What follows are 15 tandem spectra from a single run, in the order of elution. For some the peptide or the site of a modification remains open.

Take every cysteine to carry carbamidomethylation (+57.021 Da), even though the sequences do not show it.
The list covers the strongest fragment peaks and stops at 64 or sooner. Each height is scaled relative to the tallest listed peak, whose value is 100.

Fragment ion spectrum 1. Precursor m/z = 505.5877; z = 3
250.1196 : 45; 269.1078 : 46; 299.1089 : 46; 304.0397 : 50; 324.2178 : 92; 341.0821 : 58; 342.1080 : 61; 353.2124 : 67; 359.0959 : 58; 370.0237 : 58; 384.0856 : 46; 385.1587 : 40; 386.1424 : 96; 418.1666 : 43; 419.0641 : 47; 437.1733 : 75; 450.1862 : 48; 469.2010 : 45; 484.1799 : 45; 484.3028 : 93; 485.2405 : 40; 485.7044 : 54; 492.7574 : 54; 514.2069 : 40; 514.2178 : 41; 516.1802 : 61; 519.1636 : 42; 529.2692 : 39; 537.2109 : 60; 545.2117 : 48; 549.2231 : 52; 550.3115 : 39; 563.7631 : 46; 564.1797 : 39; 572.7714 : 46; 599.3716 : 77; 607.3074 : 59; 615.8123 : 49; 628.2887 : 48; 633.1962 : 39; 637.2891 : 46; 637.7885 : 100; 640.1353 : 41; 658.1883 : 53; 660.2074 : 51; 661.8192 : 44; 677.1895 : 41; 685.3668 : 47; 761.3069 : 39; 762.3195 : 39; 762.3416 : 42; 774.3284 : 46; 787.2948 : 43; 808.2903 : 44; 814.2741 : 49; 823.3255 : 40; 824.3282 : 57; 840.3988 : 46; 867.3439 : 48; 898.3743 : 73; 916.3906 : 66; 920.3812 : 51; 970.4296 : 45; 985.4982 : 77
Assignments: none made
Best hit: no reliable match
Precursor neutral mass: 1513.741 Da

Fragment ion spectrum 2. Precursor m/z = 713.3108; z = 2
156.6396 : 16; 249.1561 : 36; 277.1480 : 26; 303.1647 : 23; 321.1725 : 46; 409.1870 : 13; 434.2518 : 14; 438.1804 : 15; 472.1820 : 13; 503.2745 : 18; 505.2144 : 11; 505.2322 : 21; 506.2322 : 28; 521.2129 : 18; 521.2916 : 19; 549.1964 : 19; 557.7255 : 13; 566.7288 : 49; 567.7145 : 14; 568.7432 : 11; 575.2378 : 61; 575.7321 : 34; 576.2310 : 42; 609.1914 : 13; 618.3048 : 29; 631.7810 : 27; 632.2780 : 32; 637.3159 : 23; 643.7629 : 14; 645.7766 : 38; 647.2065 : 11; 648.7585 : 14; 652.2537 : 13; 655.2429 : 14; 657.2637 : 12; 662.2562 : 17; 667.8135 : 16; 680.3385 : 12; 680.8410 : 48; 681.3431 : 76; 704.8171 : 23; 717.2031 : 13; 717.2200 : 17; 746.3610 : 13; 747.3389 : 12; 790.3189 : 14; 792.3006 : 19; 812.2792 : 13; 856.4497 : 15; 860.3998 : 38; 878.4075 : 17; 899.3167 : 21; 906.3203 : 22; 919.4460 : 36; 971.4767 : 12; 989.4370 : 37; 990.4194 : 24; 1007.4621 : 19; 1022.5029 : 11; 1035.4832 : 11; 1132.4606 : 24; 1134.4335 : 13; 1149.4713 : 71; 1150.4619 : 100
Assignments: none made
Best hit: unidentified
Precursor neutral mass: 1424.607 Da

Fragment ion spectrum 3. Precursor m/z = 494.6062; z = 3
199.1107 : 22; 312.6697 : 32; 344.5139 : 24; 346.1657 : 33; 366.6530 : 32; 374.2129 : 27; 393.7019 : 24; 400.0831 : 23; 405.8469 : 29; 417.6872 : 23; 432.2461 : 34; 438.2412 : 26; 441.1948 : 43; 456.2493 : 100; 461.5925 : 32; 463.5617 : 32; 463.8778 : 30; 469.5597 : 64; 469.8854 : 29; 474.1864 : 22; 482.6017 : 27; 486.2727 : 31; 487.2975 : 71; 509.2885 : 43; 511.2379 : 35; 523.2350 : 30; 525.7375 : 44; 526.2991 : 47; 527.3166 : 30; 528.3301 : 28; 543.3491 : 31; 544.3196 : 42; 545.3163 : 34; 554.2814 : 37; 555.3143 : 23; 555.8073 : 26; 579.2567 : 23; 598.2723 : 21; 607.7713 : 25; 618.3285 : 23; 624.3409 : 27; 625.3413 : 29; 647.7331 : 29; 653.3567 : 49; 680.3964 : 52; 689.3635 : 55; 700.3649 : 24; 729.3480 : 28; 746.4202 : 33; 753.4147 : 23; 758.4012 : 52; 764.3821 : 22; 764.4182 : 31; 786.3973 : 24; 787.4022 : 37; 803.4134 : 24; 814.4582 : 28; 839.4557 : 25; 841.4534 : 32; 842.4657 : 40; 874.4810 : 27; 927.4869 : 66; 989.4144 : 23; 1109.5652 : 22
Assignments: none made
Best hit: no peptide assigned
Precursor neutral mass: 1480.797 Da

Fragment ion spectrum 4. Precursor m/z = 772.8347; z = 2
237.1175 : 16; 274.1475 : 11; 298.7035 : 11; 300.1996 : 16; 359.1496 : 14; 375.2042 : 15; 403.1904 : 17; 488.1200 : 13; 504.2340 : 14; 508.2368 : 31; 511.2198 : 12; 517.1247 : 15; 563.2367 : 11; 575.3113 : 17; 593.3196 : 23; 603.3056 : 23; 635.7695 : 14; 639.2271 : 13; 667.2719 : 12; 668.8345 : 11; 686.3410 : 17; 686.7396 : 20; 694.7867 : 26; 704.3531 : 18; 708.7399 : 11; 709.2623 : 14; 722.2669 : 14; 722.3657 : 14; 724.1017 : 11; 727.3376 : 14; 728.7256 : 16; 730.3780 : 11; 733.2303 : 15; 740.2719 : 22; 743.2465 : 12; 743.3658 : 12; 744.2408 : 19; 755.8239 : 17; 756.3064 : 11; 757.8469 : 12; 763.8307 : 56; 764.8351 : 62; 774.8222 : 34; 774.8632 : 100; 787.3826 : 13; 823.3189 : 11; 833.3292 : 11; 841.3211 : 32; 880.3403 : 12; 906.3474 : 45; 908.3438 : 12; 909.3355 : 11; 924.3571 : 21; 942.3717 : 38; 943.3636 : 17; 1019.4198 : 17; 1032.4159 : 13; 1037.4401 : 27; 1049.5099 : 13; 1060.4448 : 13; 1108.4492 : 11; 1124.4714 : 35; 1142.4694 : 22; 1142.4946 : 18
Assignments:
639.2271 y5
740.2719 y6
841.3211 y7
924.3571 y8
1037.4401 y9
1124.4714 y10
694.7867 y12^2
508.2368 b5
704.3531 b7
722.2669 y6-18
906.3474 y8-18
403.1904 b4-18
603.3056 b6-18
686.3410 b7-18
763.8307 p-18^2
Best hit: GVTYSLT[Dehydrated]TTCCSGR [0.30]
Precursor neutral mass: 1543.655 Da

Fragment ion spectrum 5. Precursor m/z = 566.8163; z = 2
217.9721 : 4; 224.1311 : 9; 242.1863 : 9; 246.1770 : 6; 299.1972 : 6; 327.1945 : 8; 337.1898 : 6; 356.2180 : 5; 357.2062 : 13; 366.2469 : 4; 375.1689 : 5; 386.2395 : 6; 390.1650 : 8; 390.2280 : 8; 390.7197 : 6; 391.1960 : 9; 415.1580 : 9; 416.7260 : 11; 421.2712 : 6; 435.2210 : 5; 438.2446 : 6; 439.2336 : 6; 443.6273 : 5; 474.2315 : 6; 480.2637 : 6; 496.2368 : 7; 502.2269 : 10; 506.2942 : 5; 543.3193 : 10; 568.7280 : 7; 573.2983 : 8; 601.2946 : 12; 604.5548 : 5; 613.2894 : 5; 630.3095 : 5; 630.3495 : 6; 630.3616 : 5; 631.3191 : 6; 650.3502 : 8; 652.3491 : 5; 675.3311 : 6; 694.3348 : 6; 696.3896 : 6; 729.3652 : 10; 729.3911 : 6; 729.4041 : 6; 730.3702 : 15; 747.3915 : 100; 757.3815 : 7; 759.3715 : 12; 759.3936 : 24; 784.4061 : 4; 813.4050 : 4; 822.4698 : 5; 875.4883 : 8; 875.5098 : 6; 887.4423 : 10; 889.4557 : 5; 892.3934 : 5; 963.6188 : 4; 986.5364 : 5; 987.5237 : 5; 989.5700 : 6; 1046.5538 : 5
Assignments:
246.1770 y2
650.3502 y5
747.3915 y6
875.4883 y7
438.2446 y7^2
386.2395 b4
630.3616 b6
759.3936 b7
887.4423 b8
986.5364 b9
357.2062 y3-17
729.3911 y6-18
730.3702 y6-17
435.2210 b8-18^2
502.2269 internal-PFEQ
601.2946 internal-PFEQV
Best hit: SGLKPFEQVK [0.99]
Elemental formula: C52H85N13O15; Monoisotopic mass: 1131.6288 Da; Precursor mass error: -9.5 ppm; Matched intensity: 44%; Cleavages seen: 7 of 9; Precursor neutral mass: 1131.618 Da

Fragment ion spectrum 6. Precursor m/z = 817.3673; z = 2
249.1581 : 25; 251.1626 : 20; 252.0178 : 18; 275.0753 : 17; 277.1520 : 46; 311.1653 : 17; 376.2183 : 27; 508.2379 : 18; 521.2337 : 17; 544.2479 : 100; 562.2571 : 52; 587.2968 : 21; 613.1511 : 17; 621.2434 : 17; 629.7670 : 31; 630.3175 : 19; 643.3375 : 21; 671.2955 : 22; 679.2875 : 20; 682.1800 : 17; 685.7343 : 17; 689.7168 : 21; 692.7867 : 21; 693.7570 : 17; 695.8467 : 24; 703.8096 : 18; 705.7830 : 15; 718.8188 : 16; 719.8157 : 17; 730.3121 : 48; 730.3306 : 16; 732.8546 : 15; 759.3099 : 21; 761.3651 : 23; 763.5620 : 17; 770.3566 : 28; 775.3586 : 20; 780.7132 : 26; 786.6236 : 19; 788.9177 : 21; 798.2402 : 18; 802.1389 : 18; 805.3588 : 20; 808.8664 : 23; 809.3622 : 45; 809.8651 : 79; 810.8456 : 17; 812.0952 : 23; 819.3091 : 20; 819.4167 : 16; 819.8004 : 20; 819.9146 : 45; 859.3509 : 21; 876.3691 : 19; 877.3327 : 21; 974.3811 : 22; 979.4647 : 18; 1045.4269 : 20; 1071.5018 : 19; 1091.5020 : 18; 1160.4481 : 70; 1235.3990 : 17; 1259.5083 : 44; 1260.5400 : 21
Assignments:
544.2479 y5
730.3121 y7
859.3509 y8
974.3811 y9
1045.4269 y10
629.7670 y12^2
277.1520 b2
376.2183 b3
621.2434 y12-17^2
643.3375 b6-17
249.1581 a2
808.8664 p-17^2
Best hit: YLVVNADEGEPGT[Dehydrated]CK [0.55] or YLVVNADEGE[Dehydrated]PGTCK [0.30]
Precursor neutral mass: 1632.720 Da

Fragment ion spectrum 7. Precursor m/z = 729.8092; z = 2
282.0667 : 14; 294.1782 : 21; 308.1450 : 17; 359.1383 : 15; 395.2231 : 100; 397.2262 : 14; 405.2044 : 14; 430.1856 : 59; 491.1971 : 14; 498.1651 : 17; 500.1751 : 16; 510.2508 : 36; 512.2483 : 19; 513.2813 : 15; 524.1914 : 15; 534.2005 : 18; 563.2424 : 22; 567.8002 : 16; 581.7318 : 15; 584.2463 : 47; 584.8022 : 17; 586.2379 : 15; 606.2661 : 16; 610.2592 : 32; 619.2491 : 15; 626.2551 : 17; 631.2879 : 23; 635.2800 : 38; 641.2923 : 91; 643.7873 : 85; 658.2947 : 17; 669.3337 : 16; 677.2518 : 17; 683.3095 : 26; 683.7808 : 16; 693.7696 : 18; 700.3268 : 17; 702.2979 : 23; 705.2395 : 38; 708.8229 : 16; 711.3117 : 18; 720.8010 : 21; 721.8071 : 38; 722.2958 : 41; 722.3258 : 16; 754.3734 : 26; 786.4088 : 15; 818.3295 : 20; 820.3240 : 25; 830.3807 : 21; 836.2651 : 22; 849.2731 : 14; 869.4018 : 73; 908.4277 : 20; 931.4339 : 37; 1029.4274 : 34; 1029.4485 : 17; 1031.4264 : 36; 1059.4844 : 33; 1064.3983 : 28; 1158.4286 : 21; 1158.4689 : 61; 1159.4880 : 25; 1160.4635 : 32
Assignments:
294.1782 y2
395.2231 y3
510.2508 y4
641.2923 y5
754.3734 y6
869.4018 y7
1029.4274 y8
1158.4689 y9
643.7873 y10^2
430.1856 b4
705.2395 b6
818.3295 b7
1064.3983 b9
635.2800 y10-17^2
524.1914 b9-17^2
677.2518 a6
720.8010 p-18^2
Best hit: GDKECDIMDTFK [0.99]
Elemental formula: C60H95N15O23S2; Monoisotopic mass: 1457.6167 Da; Precursor mass error: -8.8 ppm; Matched intensity: 44%; Cleavages seen: 9 of 11; Precursor neutral mass: 1457.604 Da

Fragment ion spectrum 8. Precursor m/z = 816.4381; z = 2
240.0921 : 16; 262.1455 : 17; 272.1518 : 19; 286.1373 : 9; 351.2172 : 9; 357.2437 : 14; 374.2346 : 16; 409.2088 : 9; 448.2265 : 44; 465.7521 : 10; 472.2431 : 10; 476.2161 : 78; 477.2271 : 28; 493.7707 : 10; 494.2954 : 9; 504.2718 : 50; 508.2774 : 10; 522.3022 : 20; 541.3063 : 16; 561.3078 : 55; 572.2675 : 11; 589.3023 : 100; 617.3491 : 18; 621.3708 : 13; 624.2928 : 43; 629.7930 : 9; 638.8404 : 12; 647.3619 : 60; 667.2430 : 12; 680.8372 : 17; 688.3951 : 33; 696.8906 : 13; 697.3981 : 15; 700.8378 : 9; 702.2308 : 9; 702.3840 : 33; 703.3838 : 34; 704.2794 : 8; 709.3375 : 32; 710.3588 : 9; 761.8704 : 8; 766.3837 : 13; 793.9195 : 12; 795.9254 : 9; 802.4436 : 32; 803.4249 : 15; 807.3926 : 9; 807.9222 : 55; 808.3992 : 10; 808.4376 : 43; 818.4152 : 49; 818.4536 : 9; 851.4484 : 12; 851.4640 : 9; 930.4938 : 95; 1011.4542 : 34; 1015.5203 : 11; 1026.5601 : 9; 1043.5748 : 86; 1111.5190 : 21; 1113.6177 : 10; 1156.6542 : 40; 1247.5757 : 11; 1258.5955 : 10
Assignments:
262.1455 y2
504.2718 y4
617.3491 y5
688.3951 y6
802.4436 y7
930.4938 y8
465.7521 y8^2
1043.5748 y9
522.3022 y9^2
1156.6542 y10
647.3619 y11^2
696.8906 y12^2
240.0921 b2
476.2161 b4
589.3023 b5
702.3840 b6
1015.5203 b9
508.2774 b9^2
1026.5601 y9-17
638.8404 y11-17^2
572.2675 b5-17
448.2265 a4
561.3078 a5
807.9222 p-17^2
697.3981 y12^2 isotope
Best hit: [Glu->pyro-Glu]-EQVHLIQNAIIESR [0.70]
Precursor neutral mass: 1630.862 Da

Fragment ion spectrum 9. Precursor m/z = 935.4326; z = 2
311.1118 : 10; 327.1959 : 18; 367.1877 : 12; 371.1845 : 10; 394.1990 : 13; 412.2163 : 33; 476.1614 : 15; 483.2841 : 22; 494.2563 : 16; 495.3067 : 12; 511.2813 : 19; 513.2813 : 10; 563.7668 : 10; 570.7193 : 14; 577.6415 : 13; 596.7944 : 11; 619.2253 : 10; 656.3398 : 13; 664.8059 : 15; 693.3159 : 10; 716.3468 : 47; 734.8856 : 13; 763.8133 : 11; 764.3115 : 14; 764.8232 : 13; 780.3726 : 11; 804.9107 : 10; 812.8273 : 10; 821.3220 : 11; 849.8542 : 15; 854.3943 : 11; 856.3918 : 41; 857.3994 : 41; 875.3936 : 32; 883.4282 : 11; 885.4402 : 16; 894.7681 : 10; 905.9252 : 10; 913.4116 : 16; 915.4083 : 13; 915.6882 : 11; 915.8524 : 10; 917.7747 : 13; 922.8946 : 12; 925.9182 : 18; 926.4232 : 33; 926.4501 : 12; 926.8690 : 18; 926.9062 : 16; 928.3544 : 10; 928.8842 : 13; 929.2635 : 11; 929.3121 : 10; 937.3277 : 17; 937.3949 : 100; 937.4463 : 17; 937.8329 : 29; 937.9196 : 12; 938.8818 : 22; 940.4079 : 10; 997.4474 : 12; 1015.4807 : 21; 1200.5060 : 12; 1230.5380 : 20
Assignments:
716.3468 y6
1230.5380 y11
412.2163 b4
511.2813 b5
856.3918 b8
997.4474 y9-17
394.1990 b4-18
494.2563 b5-17
483.2841 a5
926.4232 p-18^2
926.9062 p-17^2
857.3994 b8 isotope
Best hit: SPLNVESEPNSPQTQDK [0.80]
Precursor neutral mass: 1868.851 Da

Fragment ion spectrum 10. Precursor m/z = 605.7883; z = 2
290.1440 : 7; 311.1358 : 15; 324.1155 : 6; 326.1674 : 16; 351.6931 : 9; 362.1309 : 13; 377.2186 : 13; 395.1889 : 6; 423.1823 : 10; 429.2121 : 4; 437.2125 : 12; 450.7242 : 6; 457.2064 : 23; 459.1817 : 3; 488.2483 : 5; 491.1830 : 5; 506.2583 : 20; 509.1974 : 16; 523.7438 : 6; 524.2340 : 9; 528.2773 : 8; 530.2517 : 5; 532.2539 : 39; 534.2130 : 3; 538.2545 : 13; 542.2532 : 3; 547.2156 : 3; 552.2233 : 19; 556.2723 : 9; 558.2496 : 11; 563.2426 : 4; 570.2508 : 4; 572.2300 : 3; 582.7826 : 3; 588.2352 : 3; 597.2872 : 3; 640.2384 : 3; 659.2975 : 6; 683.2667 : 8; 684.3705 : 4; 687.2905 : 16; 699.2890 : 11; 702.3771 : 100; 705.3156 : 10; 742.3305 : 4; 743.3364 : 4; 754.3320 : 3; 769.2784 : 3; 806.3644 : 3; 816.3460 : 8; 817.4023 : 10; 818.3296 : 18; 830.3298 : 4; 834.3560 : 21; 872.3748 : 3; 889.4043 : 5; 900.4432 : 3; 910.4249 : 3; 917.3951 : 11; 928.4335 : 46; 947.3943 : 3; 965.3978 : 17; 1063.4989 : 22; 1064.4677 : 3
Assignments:
377.2186 y3
506.2583 y4
702.3771 y6
351.6931 y6^2
817.4023 y7
900.4432 y8
450.7242 y8^2
1063.4989 y9
532.2539 y9^2
311.1358 b2
509.1974 b4
705.3156 b6
834.3560 b7
965.3978 b8
1064.4677 b9
488.2483 y4-18
684.3705 y6-18
523.7438 y9-17^2
491.1830 b4-18
588.2352 b5-18
816.3460 b7-18
947.3943 b8-18
806.3644 a7
326.1674 internal-PVE
362.1309 internal-YT[Dehydrated]D
395.1889 internal-T[Dehydrated]DPV
457.2064 internal-PVEM
459.1817 internal-YT[Dehydrated]DP
556.2723 internal-PVEMV
Best hit: FYT[Dehydrated]DPVEMVK [0.90]
Elemental formula: C57H83N11O16S; Monoisotopic mass: 1209.5740 Da; Precursor mass error: -9.9 ppm; Matched intensity: 60%; Cleavages seen: 8 of 9; Precursor neutral mass: 1209.562 Da

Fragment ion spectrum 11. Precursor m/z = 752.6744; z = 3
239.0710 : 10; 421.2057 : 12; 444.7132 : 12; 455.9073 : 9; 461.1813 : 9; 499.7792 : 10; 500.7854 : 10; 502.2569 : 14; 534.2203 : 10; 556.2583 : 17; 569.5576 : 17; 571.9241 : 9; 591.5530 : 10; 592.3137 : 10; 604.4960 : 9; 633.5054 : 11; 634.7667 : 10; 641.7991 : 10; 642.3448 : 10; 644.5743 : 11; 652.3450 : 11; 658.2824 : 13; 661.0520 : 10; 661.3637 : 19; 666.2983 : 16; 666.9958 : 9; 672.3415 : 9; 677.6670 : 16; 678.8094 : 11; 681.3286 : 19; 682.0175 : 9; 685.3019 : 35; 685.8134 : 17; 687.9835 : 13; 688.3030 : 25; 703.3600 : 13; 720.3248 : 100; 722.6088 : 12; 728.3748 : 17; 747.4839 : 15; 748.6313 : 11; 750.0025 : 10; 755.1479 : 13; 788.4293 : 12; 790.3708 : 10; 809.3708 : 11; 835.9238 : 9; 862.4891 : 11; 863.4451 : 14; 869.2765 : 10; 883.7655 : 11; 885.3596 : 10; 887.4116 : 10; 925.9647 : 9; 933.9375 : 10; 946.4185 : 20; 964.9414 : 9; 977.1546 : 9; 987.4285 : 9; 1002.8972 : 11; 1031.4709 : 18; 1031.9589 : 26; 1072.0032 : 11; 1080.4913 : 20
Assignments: none made
Best hit: no confident match
Precursor neutral mass: 2255.001 Da

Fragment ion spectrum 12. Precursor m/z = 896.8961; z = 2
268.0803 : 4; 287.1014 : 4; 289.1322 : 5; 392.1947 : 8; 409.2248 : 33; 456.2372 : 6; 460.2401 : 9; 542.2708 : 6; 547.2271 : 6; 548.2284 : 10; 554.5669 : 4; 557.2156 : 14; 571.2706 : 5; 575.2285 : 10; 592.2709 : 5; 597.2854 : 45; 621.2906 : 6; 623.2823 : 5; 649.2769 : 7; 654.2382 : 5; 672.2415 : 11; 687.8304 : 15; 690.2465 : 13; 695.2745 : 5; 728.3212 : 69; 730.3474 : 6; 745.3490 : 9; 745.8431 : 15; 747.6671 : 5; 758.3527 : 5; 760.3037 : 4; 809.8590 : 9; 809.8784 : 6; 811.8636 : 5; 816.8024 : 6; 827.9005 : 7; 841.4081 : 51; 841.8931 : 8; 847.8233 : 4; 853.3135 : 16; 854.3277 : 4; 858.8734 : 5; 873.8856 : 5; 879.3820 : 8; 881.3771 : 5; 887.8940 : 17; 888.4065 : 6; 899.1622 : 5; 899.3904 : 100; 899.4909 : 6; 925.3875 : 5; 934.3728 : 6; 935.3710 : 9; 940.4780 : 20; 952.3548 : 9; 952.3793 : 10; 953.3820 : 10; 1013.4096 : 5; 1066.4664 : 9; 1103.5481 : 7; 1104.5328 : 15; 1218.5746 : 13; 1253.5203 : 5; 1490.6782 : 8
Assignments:
409.2248 y3
597.2854 y5
728.3212 y6
841.4081 y7
940.4780 y8
1103.5481 y9
1218.5746 y10
687.8304 y12^2
745.3490 y13^2
809.8784 y14^2
575.2285 b6
690.2465 b7
853.3135 b8
952.3793 b9
1253.5203 b12
809.8590 b15^2
392.1947 y3-17
557.2156 b6-18
672.2415 b7-18
934.3728 b9-18
935.3710 b9-17
547.2271 a6
887.8940 p-18^2
888.4065 p-17^2
953.3820 b9 isotope
Best hit: SSEN[Deamidated]GVDYVIMGMPHR [0.99]
Elemental formula: C75H117N21O26S2; Monoisotopic mass: 1791.7920 Da; Precursor mass error: -8.0 ppm; Matched intensity: 55%; Cleavages seen: 12 of 15; Precursor neutral mass: 1791.778 Da

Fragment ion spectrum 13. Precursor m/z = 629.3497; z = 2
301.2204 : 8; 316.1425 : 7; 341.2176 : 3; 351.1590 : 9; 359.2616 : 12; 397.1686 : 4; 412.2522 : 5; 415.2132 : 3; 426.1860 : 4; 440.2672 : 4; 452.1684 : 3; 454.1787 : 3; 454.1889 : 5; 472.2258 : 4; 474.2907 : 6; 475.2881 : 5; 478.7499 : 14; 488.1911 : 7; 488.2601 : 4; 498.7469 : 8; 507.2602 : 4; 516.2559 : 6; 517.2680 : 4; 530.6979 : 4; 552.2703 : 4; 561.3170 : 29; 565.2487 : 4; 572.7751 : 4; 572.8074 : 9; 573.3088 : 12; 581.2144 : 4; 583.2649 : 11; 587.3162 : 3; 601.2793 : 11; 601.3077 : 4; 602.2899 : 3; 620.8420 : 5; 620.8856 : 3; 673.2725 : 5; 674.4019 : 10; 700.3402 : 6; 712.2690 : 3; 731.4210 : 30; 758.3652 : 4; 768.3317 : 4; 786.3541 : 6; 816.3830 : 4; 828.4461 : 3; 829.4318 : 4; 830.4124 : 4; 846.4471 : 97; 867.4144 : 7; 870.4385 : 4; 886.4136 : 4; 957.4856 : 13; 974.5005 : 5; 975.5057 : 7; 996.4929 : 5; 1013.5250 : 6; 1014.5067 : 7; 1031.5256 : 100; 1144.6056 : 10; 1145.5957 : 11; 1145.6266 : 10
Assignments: none made
Best hit: no peptide assigned
Precursor neutral mass: 1256.685 Da

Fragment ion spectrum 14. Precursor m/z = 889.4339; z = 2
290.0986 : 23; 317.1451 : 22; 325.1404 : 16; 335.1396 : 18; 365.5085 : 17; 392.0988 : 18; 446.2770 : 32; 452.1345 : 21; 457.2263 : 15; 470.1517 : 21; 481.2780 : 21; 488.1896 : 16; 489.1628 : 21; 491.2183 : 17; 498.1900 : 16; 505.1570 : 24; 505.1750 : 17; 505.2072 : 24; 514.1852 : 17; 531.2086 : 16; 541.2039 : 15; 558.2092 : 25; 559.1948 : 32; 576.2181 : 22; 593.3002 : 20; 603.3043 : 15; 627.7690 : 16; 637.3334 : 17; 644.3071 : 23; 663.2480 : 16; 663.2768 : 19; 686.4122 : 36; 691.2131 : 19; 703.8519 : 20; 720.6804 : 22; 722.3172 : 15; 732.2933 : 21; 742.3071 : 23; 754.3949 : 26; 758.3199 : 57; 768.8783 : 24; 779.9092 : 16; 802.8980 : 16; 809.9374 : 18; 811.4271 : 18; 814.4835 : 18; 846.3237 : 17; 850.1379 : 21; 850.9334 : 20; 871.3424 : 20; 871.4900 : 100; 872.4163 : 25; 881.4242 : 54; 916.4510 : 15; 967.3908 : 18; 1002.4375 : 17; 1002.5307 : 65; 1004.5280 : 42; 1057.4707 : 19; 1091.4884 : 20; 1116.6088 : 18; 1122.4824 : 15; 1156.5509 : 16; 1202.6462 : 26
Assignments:
686.4122 y6
814.4835 y7
871.4900 y8
1002.5307 y9
1202.6462 y11
637.3334 y12^2
290.0986 b3
505.1750 b5
576.2181 b6
663.2480 b7
558.2092 b6-18
559.1948 b6-17
758.3199 b8-18
Best hit: SSDNTASLMGQLQNIAK [0.90]
Elemental formula: C72H124N22O28S; Monoisotopic mass: 1776.8676 Da; Precursor mass error: -8.1 ppm; Matched intensity: 30%; Cleavages seen: 8 of 16; Precursor neutral mass: 1776.853 Da

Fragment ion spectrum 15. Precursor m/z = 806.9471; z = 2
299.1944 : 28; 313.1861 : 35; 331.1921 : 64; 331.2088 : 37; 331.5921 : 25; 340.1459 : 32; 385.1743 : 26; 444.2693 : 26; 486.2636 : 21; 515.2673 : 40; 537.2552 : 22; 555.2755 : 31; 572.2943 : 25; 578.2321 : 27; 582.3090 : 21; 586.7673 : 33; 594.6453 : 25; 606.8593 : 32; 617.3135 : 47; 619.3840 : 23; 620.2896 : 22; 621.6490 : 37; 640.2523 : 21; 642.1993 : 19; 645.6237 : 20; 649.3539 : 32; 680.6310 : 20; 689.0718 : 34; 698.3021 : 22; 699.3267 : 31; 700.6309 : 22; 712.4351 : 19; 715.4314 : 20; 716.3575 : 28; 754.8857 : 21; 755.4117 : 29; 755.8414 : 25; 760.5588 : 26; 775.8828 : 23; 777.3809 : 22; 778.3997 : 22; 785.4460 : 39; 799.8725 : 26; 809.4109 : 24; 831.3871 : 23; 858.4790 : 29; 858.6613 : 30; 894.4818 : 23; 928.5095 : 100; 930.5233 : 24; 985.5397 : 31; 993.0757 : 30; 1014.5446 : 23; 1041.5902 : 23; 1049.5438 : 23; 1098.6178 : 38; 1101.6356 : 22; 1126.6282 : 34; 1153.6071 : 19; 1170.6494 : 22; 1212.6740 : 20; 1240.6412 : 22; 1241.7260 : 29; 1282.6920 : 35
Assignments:
331.1921 y3
444.2693 y4
928.5095 y8
1041.5902 y9
1098.6178 y10
572.2943 b5
1282.6920 b11
Best hit: TEK[Carbamyl]IGIAQVWLPSK [0.30]
Precursor neutral mass: 1611.880 Da

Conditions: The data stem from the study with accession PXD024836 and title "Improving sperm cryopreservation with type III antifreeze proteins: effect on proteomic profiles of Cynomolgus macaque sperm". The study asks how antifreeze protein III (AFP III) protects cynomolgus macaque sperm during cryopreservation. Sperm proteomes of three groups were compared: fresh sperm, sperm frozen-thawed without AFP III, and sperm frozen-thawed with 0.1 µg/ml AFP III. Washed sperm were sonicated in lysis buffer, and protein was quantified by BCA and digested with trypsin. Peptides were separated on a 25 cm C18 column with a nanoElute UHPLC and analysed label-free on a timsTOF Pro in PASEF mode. Proteins were subjected to digestion with trypsin. The experiment used timsTOF Pro as its mass spectrometer.